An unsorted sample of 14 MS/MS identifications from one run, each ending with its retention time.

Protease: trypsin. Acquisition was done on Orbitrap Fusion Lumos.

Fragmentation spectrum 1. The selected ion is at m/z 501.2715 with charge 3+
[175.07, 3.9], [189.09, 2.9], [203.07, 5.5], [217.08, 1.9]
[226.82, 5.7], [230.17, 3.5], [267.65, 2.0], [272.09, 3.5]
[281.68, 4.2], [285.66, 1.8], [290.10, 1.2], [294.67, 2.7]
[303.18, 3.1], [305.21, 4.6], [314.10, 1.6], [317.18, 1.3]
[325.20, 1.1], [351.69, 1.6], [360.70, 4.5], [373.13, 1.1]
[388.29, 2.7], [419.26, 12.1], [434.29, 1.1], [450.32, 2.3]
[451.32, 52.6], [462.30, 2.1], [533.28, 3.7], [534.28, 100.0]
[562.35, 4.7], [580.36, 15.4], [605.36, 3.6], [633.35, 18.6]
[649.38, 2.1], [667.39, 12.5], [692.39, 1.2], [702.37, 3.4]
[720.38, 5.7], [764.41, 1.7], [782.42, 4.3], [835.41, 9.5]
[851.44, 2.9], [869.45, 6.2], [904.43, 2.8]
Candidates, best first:
  [TMTpro]-NDVSDSEK[TMTpro] | confident
Matched peaks:
- internal-SD-28, 175.07
- internal-SE-28, 189.09
- internal-SD, 203.07
- internal-SE, 217.08
- internal-SDS-18, 272.09
- y2-18^2, 281.68
- internal-SDS, 290.10
- whole tag, 305.21
- y3-18^2, 325.20
- b1, 419.26
- y1-17, 434.29
- y1, 451.32
- b2, 534.28
- y2-18, 562.35
- y2, 580.36
- a3, 605.36
- b3, 633.35
- y3-18, 649.38
- y3, 667.39
- a4, 692.39
- b4-18, 702.37
- b4, 720.38
- y4-18, 764.41
- y4, 782.42
- b5, 835.41
- y5-18, 851.44
- y5, 869.45
- b6-18, 904.43
Elution time: 35.1 minutes

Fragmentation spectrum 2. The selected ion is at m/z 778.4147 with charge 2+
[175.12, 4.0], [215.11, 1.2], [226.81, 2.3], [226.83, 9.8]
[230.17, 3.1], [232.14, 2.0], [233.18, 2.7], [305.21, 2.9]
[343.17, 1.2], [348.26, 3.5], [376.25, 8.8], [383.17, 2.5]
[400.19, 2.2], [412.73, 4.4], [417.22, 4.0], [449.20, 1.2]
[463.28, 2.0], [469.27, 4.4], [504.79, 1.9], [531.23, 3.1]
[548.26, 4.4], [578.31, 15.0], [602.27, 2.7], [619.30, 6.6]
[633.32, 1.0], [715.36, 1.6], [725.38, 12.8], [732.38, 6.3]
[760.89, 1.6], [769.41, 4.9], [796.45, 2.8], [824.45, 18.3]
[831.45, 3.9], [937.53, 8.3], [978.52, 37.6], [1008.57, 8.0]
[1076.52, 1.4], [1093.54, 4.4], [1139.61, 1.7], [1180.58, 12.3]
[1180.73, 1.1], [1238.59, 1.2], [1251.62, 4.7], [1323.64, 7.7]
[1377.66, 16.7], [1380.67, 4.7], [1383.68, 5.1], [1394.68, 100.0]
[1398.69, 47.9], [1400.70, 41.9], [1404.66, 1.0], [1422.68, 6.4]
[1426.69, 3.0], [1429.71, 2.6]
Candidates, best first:
  [TMTpro]-ASDFVLAMGQGR | confident
Matched peaks:
- y1, 175.12
- y2-17, 215.11
- y2, 232.14
- whole tag, 305.21
- y3-17, 343.17
- a1, 348.26
- b1, 376.25
- y4-17, 400.19
- y4, 417.22
- internal-SDFV, 449.20
- b2, 463.28
- y5-17, 531.23
- y5, 548.26
- b3, 578.31
- y6-17, 602.27
- y6, 619.30
- y7-17, 715.36
- b4, 725.38
- y7, 732.38
- precursor-18^2, 769.41
- a5, 796.45
- b5, 824.45
- y8, 831.45
- b6, 937.53
- y9, 978.52
- b7, 1008.57
- y10-17, 1076.52
- y10, 1093.54
- b8, 1139.61
- y11, 1180.58
Elution time: 72.1 minutes

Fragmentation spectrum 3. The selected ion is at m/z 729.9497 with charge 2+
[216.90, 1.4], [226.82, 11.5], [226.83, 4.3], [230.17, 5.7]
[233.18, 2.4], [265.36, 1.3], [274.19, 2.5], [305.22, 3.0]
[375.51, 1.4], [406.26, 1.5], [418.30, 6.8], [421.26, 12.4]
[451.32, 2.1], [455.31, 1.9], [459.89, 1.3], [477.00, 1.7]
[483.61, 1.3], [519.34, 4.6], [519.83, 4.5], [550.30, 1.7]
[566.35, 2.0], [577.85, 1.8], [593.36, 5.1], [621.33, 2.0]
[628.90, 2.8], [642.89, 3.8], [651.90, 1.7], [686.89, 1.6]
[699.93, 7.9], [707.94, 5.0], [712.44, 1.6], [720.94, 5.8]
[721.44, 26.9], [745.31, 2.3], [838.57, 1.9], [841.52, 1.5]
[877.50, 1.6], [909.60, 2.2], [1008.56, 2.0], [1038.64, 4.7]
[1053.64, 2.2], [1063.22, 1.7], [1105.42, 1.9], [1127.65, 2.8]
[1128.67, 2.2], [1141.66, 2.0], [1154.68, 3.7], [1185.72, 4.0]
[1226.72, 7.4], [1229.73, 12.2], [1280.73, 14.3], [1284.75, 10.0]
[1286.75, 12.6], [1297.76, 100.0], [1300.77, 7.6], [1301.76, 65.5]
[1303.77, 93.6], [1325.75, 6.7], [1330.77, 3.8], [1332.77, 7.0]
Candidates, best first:
  [TMTpro]-TK[TMTpro]AEFVR | confident
Matched peaks:
- y2, 274.19
- whole tag, 305.22
- b1, 406.26
- y3, 421.26
- b4^2, 519.83
- y4, 550.30
- b5^2, 593.36
- y5, 621.33
- b6^2, 642.89
- precursor-18^2, 720.94
- precursor-17^2, 721.44
- b2, 838.57
- b3, 909.60
- b4, 1038.64
- y6, 1053.64
- b5, 1185.72
Elution time: 45.9 minutes

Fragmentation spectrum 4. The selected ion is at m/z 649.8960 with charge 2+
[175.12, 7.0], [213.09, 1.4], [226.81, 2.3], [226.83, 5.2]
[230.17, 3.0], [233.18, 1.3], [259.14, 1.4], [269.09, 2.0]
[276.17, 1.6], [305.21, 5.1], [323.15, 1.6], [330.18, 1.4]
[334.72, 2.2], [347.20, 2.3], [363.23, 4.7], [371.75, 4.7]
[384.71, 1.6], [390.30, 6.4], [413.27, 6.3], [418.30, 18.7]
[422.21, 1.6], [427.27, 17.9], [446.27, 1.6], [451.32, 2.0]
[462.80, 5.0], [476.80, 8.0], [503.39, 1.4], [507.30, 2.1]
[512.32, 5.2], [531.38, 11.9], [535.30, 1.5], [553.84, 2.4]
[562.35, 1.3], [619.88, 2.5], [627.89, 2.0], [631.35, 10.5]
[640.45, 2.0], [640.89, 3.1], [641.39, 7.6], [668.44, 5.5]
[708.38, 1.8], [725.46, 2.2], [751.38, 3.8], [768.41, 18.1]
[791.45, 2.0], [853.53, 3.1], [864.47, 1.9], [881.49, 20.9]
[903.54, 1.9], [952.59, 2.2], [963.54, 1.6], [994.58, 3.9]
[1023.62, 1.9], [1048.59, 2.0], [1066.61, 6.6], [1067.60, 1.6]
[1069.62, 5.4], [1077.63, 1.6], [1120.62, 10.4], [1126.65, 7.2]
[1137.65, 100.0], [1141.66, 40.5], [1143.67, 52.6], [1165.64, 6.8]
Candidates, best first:
  [TMTpro]-LIHGQVATR | confident
Matched peaks:
- y1, 175.12
- y2-17, 259.14
- y2, 276.17
- whole tag, 305.21
- internal-HGQ, 323.15
- y3-17, 330.18
- y3, 347.20
- b4^2, 363.23
- y7^2, 384.71
- a1, 390.30
- b1, 418.30
- internal-HGQV, 422.21
- b5^2, 427.27
- y4, 446.27
- b6^2, 476.80
- a2, 503.39
- b7^2, 512.32
- b2, 531.38
- b8-18^2, 553.84
- y6, 631.35
- a3, 640.45
- precursor-18^2, 640.89
- precursor-17^2, 641.39
- b3, 668.44
- b4, 725.46
- y7-17, 751.38
- y7, 768.41
- b5, 853.53
- y8-17, 864.47
- y8, 881.49
- b6, 952.59
- b7, 1023.62
Elution time: 40.3 minutes

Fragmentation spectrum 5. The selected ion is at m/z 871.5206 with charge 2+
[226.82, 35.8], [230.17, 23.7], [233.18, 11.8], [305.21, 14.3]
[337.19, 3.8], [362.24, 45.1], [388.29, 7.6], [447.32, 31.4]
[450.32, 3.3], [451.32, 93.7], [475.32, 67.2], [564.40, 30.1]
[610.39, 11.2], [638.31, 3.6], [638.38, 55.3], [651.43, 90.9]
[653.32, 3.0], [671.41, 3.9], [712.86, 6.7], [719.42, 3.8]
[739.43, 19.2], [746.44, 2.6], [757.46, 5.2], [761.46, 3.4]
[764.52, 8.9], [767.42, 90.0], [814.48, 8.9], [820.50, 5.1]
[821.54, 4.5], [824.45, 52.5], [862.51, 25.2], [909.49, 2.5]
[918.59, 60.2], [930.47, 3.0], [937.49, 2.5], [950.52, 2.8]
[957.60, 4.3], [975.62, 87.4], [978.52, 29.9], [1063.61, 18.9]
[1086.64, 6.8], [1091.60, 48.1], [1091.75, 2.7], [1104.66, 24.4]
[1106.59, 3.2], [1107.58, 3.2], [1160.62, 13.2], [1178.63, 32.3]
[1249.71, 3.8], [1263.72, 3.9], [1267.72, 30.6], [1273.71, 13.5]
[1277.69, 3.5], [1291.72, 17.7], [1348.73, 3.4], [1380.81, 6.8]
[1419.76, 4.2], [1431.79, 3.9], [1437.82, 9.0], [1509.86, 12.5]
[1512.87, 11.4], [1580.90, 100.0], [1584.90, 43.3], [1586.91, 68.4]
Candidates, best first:
  [TMTpro]-GIYEGPGISIK[TMTpro] | confident
Matched peaks:
- whole tag, 305.21
- b1, 362.24
- a2, 447.32
- y1, 451.32
- b2, 475.32
- y2, 564.40
- a3, 610.39
- b3, 638.38
- y3, 651.43
- a4, 739.43
- y4, 764.52
- b4, 767.42
- y5, 821.54
- b5, 824.45
- precursor-18^2, 862.51
- y6, 918.59
- a7, 950.52
- y7-18, 957.60
- y7, 975.62
- b7, 978.52
- a8, 1063.61
- y8-18, 1086.64
- b8, 1091.60
- y8, 1104.66
- b9-18, 1160.62
- b9, 1178.63
- y9-18, 1249.71
- a10, 1263.72
- y9, 1267.72
- b10-18, 1273.71
- b10, 1291.72
- y10, 1380.81
Elution time: 70.9 minutes

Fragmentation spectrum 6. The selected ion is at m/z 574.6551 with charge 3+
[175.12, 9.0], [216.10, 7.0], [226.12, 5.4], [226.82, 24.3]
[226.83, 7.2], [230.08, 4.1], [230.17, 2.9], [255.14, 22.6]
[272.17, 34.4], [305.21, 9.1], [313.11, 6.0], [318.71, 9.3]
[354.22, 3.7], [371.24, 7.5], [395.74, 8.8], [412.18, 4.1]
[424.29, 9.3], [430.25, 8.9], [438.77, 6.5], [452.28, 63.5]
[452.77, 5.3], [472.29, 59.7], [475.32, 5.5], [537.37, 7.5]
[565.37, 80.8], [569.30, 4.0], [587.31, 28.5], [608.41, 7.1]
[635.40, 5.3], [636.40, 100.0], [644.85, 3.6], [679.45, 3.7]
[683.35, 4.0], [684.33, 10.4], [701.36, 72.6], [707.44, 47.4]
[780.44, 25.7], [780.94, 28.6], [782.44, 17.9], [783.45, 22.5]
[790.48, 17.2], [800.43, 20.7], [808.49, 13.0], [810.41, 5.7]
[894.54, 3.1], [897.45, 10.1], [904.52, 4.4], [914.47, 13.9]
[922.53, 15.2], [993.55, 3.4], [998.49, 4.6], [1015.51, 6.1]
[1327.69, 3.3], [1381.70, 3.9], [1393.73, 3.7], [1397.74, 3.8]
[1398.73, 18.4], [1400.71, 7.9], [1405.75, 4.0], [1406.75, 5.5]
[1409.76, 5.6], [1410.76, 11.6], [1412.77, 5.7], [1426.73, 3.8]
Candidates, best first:
  [TMTpro]-FIAATNVNDTVPR | confident
Matched peaks:
- y1, 175.12
- internal-TN, 216.10
- internal-ND, 230.08
- y2-17, 255.14
- y2, 272.17
- whole tag, 305.21
- y3, 371.24
- a1, 424.29
- b1, 452.28
- y4, 472.29
- a2, 537.37
- b2, 565.37
- y5-18, 569.30
- y5, 587.31
- a3, 608.41
- b3, 636.40
- a4, 679.45
- y6-18, 683.35
- y6-17, 684.33
- y6, 701.36
- b4, 707.44
- b5-18, 790.48
- y7, 800.43
- b5, 808.49
- a6, 894.54
- y8-17, 897.45
- b6-18, 904.52
- y8, 914.47
- b6, 922.53
- y9-17, 998.49
- y9, 1015.51
Elution time: 64.3 minutes

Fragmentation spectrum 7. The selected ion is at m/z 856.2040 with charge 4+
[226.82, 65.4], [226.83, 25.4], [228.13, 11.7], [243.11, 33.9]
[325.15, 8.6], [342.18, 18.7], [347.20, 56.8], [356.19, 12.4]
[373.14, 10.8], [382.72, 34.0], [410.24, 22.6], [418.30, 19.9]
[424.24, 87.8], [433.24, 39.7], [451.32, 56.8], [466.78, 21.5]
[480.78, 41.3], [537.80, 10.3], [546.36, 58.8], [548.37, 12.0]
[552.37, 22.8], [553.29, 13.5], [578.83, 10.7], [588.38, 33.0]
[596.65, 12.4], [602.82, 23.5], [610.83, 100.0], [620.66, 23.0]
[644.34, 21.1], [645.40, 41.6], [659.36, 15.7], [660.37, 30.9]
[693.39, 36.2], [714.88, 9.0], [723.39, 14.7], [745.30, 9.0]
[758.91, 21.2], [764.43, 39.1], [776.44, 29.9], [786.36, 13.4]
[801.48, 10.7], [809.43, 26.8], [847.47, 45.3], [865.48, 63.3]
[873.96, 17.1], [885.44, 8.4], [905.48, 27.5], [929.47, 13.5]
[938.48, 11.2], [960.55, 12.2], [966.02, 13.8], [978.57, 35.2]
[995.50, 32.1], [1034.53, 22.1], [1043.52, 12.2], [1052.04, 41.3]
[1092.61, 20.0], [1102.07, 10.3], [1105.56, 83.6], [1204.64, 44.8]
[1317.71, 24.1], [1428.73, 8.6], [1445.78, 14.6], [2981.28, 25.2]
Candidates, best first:
  [TMTpro]-LGAM[Oxidation]ATINQVIDQETAQLVAEEMGHK[TMTpro] | confident
Matched peaks:
- internal-IN, 228.13
- internal-NQ, 243.11
- internal-NQV, 342.18
- internal-INQ, 356.19
- internal-DQE, 373.14
- b1, 418.30
- y1, 451.32
- b3, 546.36
- y7^2, 553.29
- y2, 588.38
- y8^2, 602.82
- y3, 645.40
- y9^2, 659.36
- b4, 693.39
- y10-17^2, 714.88
- y10^2, 723.39
- y11^2, 758.91
- b5, 764.43
- y4, 776.44
- b6-64, 801.48
- y12^2, 809.43
- b6-18, 847.47
- b6, 865.48
- y13^2, 873.96
- y5, 905.48
- y14-17^2, 929.47
- b7-18, 960.55
- b7, 978.57
- y15^2, 995.50
- y6, 1034.53
- y16-17^2, 1043.52
- y16^2, 1052.04
- b8, 1092.61
- y7, 1105.56
- y8, 1204.64
- y9, 1317.71
- y10-17, 1428.73
- y10, 1445.78
Elution time: 89.6 minutes

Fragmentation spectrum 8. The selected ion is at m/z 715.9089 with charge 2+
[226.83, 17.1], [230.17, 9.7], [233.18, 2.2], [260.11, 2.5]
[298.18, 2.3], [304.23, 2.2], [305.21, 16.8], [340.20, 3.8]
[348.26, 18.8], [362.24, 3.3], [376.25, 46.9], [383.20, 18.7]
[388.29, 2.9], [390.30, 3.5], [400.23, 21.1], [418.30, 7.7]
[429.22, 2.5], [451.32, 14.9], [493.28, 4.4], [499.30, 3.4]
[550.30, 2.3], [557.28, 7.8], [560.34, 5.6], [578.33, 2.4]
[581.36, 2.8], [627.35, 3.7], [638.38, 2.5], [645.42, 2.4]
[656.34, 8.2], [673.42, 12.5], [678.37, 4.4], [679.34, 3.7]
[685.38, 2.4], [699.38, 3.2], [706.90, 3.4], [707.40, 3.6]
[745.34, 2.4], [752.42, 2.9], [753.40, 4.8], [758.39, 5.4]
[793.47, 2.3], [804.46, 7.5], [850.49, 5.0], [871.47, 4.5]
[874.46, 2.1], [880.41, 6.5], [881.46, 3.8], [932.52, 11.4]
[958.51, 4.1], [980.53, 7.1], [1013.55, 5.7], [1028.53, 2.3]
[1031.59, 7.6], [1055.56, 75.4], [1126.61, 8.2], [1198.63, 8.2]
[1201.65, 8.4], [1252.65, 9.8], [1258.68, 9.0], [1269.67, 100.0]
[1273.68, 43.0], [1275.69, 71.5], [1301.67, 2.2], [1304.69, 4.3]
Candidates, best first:
  [TMTpro]-APSIMQVPGAR | confident
Matched peaks:
- internal-PSI, 298.18
- whole tag, 305.21
- a1, 348.26
- b1, 376.25
- y4-17, 383.20
- y4, 400.23
- internal-PSIM, 429.22
- y5, 499.30
- internal-PSIMQ, 557.28
- b3, 560.34
- y6, 627.35
- a4, 645.42
- internal-PSIMQV, 656.34
- b4, 673.42
- precursor-18^2, 706.90
- precursor-17^2, 707.40
- y7, 758.39
- b5, 804.46
- y8, 871.47
- b6, 932.52
- y9, 958.51
- b7, 1031.59
- y10, 1055.56
Probable second peptide in the scan: [TMTpro]-LYGNLDK[TMTpro] [z=2] - y1 451.32, b2 581.36, b3 638.38, b4 752.42, y4 793.47, y5 850.49, b6 980.53, y6 1013.55
Elution time: 61.1 minutes

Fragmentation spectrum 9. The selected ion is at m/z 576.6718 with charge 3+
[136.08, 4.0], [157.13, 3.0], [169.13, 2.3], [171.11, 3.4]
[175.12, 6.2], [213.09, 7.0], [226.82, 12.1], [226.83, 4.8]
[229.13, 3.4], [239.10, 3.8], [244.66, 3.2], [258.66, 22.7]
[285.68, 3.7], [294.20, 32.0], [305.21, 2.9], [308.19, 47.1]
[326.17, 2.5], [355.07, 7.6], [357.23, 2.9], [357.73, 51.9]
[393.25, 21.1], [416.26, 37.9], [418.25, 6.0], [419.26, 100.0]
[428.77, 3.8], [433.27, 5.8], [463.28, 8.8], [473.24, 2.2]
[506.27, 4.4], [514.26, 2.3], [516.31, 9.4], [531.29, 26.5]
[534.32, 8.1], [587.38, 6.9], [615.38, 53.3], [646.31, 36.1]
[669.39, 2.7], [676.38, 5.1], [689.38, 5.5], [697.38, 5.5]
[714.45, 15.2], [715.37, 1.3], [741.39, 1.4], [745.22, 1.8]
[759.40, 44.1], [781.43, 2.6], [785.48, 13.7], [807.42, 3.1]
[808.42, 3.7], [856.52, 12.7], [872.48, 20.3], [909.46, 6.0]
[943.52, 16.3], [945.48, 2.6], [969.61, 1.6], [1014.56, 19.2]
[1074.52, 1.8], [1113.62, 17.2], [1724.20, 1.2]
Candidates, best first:
  [TMTpro]-NPVVAALLDDGLAR | confident
Matched peaks:
- internal-VA, 171.11
- y1, 175.12
- y2-17, 229.13
- whole tag, 305.21
- y4, 416.26
- b1, 419.26
- y5-17, 514.26
- b2, 516.31
- y5, 531.29
- a3, 587.38
- b3, 615.38
- y6, 646.31
- b4, 714.45
- y7-18, 741.39
- y7, 759.40
- b5, 785.48
- b6, 856.52
- y8, 872.48
- y9, 943.52
- b7, 969.61
- y10, 1014.56
- y11, 1113.62
Probable second peptide in the scan: [TMTpro]-TGPEAILELEHMGLPFSR [z=4] - b2 463.28, y4 506.27, y6 676.38, b4 689.38, y7 807.42
Elution time: 88.6 minutes

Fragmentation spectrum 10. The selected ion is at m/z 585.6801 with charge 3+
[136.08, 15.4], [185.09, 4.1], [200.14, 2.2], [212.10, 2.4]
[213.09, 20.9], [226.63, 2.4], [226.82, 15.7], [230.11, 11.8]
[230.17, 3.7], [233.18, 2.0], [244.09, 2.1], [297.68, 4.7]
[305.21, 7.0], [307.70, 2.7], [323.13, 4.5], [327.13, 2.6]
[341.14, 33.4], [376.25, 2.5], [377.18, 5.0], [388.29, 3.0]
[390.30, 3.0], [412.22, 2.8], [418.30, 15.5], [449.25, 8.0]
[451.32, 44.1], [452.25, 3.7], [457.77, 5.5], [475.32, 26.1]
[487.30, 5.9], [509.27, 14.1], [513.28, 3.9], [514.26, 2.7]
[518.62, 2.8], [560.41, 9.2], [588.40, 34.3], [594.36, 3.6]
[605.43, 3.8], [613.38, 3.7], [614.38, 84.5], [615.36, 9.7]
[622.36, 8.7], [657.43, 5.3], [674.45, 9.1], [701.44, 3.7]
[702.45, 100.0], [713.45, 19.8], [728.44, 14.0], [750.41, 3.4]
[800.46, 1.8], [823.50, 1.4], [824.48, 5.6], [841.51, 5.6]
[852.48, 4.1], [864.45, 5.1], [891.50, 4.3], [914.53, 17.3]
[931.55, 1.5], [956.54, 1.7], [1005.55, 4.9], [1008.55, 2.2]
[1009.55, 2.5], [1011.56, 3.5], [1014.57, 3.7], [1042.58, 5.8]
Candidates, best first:
  [TMTpro]-LGLNPDQVYK[TMTpro] | confident
Matched peaks:
- immonium Y, 136.08
- internal-PD-28, 185.09
- internal-NP, 212.10
- internal-PD, 213.09
- internal-DQ, 244.09
- whole tag, 305.21
- y2^2, 307.70
- internal-NPD, 327.13
- internal-PDQ, 341.14
- a1, 390.30
- b1, 418.30
- y1, 451.32
- b2, 475.32
- a3, 560.41
- b3, 588.40
- y2, 614.38
- a4, 674.45
- b4, 702.45
- y3, 713.45
- y4-18, 823.50
- y4-17, 824.48
- y4, 841.51
- b6, 914.53
- y5, 956.54
- b7, 1042.58
Probable second peptide in the scan: [TMTpro]-M[Oxidation]GLQNYLQAQIR [z=3] - y4 487.30, b2 509.27, y5 615.36, b3 622.36, y6 728.44, b4 750.41, b5 864.45, y7 891.50, y8 1005.55
Elution time: 69.2 minutes

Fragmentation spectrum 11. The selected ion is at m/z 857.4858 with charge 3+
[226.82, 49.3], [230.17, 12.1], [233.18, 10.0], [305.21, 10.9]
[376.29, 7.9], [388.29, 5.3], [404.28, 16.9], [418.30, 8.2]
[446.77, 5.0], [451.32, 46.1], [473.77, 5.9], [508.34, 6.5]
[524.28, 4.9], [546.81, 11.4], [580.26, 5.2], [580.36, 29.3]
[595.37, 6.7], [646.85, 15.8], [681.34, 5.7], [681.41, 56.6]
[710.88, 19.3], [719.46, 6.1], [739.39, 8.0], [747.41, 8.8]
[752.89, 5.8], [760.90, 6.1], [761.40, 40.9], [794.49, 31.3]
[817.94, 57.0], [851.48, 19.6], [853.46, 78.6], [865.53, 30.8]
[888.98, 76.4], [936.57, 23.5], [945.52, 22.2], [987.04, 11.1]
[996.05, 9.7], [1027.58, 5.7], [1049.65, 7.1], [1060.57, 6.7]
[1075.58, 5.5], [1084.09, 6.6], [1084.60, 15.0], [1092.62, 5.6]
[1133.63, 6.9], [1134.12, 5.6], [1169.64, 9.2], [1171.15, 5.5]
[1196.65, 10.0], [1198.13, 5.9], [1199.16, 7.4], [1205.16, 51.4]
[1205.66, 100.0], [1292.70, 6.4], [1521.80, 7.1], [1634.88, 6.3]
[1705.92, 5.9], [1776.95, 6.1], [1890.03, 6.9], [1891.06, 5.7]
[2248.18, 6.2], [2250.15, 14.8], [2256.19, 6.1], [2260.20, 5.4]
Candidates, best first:
  [TMTpro]-VFANRAEAEQTLAALTEK[TMTpro] | confident
Matched peaks:
- whole tag, 305.21
- a1, 376.29
- b1, 404.28
- b5^2, 446.77
- y1, 451.32
- b6-17^2, 473.77
- b7^2, 546.81
- y2, 580.36
- b9^2, 646.85
- y3, 681.41
- b10^2, 710.88
- b11-17^2, 752.89
- b11^2, 761.40
- y4, 794.49
- b12^2, 817.94
- precursor-18^3, 851.48
- b13^2, 853.46
- y5, 865.53
- b14^2, 888.98
- y6, 936.57
- b15^2, 945.52
- b16-18^2, 987.04
- b16^2, 996.05
- y7, 1049.65
- b17^2, 1060.57
- b7-17, 1075.58
- y17^2, 1084.09
- y17^2 iso1, 1084.60
- b7, 1092.62
- b9, 1292.70
- b11, 1521.80
- b12, 1634.88
- b13, 1705.92
- b14, 1776.95
- b15, 1890.03
Elution time: 81.5 minutes

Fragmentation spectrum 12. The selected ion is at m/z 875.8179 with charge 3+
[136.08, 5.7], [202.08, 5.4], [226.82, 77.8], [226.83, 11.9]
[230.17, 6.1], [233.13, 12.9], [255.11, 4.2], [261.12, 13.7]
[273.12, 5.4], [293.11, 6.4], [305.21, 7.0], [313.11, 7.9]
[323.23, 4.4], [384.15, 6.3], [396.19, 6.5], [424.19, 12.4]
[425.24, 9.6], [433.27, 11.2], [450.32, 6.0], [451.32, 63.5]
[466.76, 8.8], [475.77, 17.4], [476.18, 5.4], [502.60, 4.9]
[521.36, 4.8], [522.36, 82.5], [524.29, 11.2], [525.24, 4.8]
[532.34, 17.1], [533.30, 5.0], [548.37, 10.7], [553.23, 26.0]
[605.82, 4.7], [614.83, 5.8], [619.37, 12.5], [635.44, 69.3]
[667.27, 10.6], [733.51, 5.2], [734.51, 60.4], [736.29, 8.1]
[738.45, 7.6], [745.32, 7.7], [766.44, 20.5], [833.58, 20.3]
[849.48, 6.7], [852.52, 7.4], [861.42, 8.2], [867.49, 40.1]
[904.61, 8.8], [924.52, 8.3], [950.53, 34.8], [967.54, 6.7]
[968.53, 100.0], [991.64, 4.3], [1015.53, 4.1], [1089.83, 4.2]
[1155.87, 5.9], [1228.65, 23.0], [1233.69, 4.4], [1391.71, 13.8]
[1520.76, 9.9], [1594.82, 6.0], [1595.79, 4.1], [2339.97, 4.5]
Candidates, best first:
  [TMTpro]-QVSFTTPYYENSAVVIAK[TMTpro] | confident
Matched peaks:
- immonium Y, 136.08
- internal-NS, 202.08
- internal-PY-28, 233.13
- internal-NSA-18, 255.11
- internal-PY, 261.12
- internal-NSA, 273.12
- internal-YE, 293.11
- whole tag, 305.21
- internal-PYY, 424.19
- b1, 433.27
- y1, 451.32
- y2, 522.36
- internal-TPYY, 525.24
- b2, 532.34
- internal-PYYE, 553.23
- b3, 619.37
- y3, 635.44
- internal-PYYEN, 667.27
- y4, 734.51
- a4, 738.45
- b4, 766.44
- y5, 833.58
- b5-18, 849.48
- b5, 867.49
- y6, 904.61
- b6-18, 950.53
- b6, 968.53
- y7, 991.64
- b8, 1228.65
- b9, 1391.71
- b10, 1520.76
Elution time: 79.1 minutes

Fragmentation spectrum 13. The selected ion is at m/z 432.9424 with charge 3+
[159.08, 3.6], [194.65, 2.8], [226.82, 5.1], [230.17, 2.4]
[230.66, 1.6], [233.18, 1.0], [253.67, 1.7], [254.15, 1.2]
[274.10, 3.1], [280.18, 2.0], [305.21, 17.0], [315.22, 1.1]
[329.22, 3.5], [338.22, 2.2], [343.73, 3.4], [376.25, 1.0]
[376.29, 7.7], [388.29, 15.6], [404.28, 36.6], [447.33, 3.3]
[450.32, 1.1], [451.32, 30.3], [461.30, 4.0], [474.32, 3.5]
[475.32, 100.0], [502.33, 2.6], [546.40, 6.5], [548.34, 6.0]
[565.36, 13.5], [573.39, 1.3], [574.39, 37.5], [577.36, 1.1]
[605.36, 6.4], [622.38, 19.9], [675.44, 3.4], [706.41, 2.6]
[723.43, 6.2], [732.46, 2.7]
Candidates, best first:
  [TMTpro]-VAVTGNK[TMTpro] | confident
Matched peaks:
- internal-TG, 159.08
- whole tag, 305.21
- a1, 376.29
- b1, 404.28
- a2, 447.33
- y1, 451.32
- b2, 475.32
- a3, 546.40
- y2-17, 548.34
- y2, 565.36
- b3, 574.39
- y3-17, 605.36
- y3, 622.38
- b4, 675.44
- y4-17, 706.41
- y4, 723.43
- b5, 732.46
Elution time: 45.4 minutes

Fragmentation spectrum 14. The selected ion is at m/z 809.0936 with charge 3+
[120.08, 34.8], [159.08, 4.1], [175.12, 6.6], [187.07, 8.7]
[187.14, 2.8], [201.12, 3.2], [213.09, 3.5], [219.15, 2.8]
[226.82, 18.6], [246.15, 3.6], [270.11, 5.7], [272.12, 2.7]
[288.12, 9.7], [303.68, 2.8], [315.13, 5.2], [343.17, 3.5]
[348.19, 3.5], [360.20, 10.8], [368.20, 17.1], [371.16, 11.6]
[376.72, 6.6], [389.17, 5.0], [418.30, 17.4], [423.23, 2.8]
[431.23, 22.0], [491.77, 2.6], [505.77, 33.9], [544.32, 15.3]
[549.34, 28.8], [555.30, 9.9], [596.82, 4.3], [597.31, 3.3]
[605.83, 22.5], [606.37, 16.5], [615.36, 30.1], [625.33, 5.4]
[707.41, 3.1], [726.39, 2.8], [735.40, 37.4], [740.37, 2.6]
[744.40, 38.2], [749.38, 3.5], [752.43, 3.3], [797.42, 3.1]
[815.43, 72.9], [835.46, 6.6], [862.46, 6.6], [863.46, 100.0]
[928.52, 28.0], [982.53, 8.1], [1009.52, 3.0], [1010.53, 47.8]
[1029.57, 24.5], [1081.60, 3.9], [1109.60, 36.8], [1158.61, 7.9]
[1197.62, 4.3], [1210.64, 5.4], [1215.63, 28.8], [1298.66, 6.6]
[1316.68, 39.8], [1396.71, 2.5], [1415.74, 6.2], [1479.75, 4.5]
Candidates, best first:
  [TMTpro]-LMGEQFVTGETIAEALANAR | confident
Matched peaks:
- immonium F, 120.08
- internal-TG, 159.08
- y1, 175.12
- internal-GE, 187.07
- internal-VT, 201.12
- y2, 246.15
- internal-TGE-18, 270.11
- internal-AEA, 272.12
- internal-TGE, 288.12
- internal-GEQ, 315.13
- y3-17, 343.17
- internal-FVT, 348.19
- y3, 360.20
- internal-TGET, 389.17
- b1, 418.30
- y4, 431.23
- y5, 544.32
- b2, 549.34
- y6, 615.36
- a4, 707.41
- y7-18, 726.39
- b4, 735.40
- y7, 744.40
- y8-18, 797.42
- y8, 815.43
- a5, 835.46
- b5, 863.46
- y9, 928.52
- a6, 982.53
- b6, 1010.53
- y10, 1029.57
- a7, 1081.60
- b7, 1109.60
- y11, 1158.61
- y12-18, 1197.62
- b8, 1210.64
- y12, 1215.63
- y13-18, 1298.66
- y13, 1316.68
- b10, 1396.71
- y14, 1415.74
- b11-18, 1479.75
Elution time: 90.8 minutes